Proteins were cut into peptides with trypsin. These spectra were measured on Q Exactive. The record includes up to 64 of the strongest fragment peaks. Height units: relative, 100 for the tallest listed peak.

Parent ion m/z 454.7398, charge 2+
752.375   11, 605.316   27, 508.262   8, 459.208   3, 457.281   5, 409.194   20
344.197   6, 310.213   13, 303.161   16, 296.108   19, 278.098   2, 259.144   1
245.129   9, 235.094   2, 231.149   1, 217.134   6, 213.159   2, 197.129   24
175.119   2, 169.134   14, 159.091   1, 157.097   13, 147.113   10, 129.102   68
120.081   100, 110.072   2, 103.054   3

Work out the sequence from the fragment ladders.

A neutral mass of 907.465 Da follows from the precursor at m/z 454.7398 with charge 2+.

y series, read from the C-terminus, starting from water plus a proton (19.018):
y1 147.113: +128.095 = K
y2 296.108: +148.995 = C(+45.99)
y3 409.194: +113.086 = L/I
y4 508.262: +99.068 = V
y5 605.316: +97.054 = P
How far from the last y ion to MH+? 303.16 = perhaps F + R, or M(+15.99) + R (order unknown)

Together the steps give (303.16 Da)PVLC[Methylthio]K, with each open stretch written as its mass. Read L as L or I.

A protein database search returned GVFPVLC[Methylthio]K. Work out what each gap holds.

303.16 Da is GVF, whose residues add up to 303.158.
The peptide's calculated mass is 907.466 Da.

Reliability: confident, 99%
Annotation:
120.08	F immonium
129.10	a2
605.32	y5
197.13	int(PV)
409.19	y3
296.11	y2
303.16	y5++
169.13	int(PV-CO)
310.21	int(PVL)
157.10	b2
147.11	y1
245.13	int(FP)
508.26	y4
217.13	int(FP-CO)
344.20	int(VFP)
457.28	int(FPVL)
459.21	int(PVLC[Methylthio])
213.16	int(VL)
278.10	y2-H2O